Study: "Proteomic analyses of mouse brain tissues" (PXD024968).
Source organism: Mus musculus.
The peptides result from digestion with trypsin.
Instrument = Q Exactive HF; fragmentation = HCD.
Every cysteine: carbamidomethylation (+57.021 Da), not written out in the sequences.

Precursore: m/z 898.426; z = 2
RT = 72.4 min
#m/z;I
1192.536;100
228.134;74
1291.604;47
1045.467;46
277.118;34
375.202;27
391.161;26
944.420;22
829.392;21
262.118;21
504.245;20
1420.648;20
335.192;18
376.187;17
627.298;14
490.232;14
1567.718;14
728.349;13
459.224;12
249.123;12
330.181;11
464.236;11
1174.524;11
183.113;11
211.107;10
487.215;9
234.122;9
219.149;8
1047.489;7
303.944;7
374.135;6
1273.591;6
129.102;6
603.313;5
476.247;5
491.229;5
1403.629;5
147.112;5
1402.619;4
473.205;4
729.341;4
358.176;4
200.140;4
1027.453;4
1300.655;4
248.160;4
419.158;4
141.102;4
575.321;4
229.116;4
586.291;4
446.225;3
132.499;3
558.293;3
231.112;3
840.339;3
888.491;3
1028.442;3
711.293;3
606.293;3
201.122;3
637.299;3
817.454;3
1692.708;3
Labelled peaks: 129.102: y(1)-H2O+ | 147.112: y(1)+ | 200.140: a(2)+ | 211.107: b(2)-NH3+ | 228.134: b(2)+ | 231.112: internal FT-H2O | 234.122: internal NF-CO | 248.160: y(2)+ | 249.123: internal FT | 262.118: internal NF | 277.118: internal FE | 335.192: y(3)+ | 358.176: b(3)-NH3+ | 375.202: b(3)+ | 376.187: internal FEV | 391.161: internal NFE | 446.225: y(4)-H2O+ | 464.236: y(4)+ | 476.247: a(4)+ | 487.215: b(4)-NH3+ | 490.232: internal NFEV | 504.245: b(4)+ | 575.321: a(5)+ | 586.291: b(5)-NH3+ | 603.313: b(5)+ | 627.298: y(5)+ | 637.299: y(11)-H2O++ | 728.349: y(6)+ | 829.392: y(7)+ | 944.420: y(8)+ | 1027.453: y(9)-H2O+ | 1028.442: y(9)-NH3+ | 1045.467: y(9)+ | 1174.524: y(10)-H2O+ | 1192.536: y(10)+ | 1273.591: y(11)-H2O+ | 1291.604: y(11)+ | 1403.629: y(12)-NH3+ | 1420.648: y(12)+ | 1567.718: y(13)+
Ranking:
1. INFEVFTDTTYESTK selected as M+1: highly likely
Molecular formula: C81H119N17O29
Calculated monoisotopic mass: 1793.8360 Da
Matched intensity: 85%
Backbone bonds with an ion: 13 of 14
Observed mass: 1794.837 Da (M+1 peak)
Order taken from the database: I1-N2